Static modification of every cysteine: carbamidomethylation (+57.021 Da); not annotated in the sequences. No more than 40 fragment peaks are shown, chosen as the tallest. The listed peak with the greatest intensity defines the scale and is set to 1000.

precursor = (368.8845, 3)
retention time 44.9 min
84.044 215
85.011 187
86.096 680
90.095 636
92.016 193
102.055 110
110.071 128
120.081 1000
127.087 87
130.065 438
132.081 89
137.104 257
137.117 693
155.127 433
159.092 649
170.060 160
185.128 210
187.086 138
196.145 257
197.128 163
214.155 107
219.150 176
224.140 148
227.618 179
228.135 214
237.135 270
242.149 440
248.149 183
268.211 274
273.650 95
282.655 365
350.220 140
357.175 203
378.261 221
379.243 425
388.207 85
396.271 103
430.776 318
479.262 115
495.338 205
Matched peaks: 155.127 y1 +K[Label:13C(6)15N(2)] | 268.211 y2 +L | 396.271 y3 +Q | 495.338 y4 +V | 137.117 y1-H2O | 378.261 y3-H2O | 379.243 y3-NH3 | 248.149 b2-H2O | 102.055 a1 | 84.044 imm. E-H2O | 86.096 imm. L/I | 159.092 imm. W
Putative peptide: EK[Label:13C(6)15N(2)]GTWVQLK[Label:13C(6)15N(2)]
Confidence: very high
Molecular formula: C38[13C]12H81N9[15N]4O14
Monoisotopic mass: 1103.6310 Da
Explained intensity: 38%
Cleavages seen: 4 of 8
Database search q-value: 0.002
From protein: Large ribosomal subunit protein eL21 (RPL21, P46778)

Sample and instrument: In terms of species, the sample is from Homo sapiens. Protein digestion was performed with trypsin. Measurements were performed with Q Exactive as the instrument.